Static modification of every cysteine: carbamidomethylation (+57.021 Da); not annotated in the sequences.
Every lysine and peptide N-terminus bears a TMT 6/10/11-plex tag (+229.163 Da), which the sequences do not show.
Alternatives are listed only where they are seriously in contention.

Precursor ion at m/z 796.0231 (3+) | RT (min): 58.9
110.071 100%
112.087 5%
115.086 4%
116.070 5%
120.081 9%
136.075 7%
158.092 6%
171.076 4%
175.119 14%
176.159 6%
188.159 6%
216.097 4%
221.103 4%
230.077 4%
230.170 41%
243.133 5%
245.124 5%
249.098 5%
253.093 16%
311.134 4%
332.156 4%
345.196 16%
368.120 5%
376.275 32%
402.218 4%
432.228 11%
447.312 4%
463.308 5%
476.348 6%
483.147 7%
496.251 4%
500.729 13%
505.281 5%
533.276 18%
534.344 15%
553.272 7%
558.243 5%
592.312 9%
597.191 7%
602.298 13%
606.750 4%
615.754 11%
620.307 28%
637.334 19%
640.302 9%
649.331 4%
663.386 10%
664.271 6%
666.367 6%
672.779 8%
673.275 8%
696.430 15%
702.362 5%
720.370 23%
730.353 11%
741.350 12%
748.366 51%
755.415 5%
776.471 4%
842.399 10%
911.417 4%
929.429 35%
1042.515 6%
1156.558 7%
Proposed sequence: DSTSQHDDDNISTTSGFSSR
Certainty: 99%
Other candidates: -
Formula: C92[13C]4H149N28[15N]O42
Calculated monoisotopic mass: 2385.0519 Da
Error: -1.9 ppm
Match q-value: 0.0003
Protein match: Nuclear pore complex protein Nup153 (NUP153, P49790)
Position in protein: 171-190
Taxon: Homo sapiens
Measured neutral mass: 2385.047 Da
Order not fixed by the main ion series: H6-D7, F17-S19
Assignments: 110.07: H immonium, 112.09: R-NH3 immonium, 120.08: F immonium, 158.09: y1-NH3, 175.12: y1, 216.10: int(SQ), 230.08: int(DN), 230.17: cleaved tag, 245.12: y2-NH3, 253.09: int(HD), 332.16: y3-NH3, 345.20: b1, 368.12: int(HDD), 432.23: b2, 483.15: int(HDDD), 496.25: y4, 500.73: b7++, 505.28: a3, 533.28: b3, 553.27: y5, 558.24: b8++, 592.31: a4, 602.30: b4-H2O, 606.75: b9-H2O++, 615.75: b9++, 620.31: b4, 640.30: y6, 664.27: b10-NH3++, 672.78: b10++, 673.28: b10++ M+1, 720.37: a5, 730.35: b5-H2O, 741.35: y7, 748.37: b5, 842.40: y8, 911.42: y9-H2O, 929.43: y9, 1042.52: y10, 1156.56: y11

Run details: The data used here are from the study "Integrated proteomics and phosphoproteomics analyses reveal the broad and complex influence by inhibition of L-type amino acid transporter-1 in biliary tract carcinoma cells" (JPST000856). The sample was sourced from Homo sapiens. The sample: strain: KKU-100; material: biliary tract cancer cells; extract: whole proteome. Peptides were generated by digestion with trypsin. MS instrument: Q Exactive.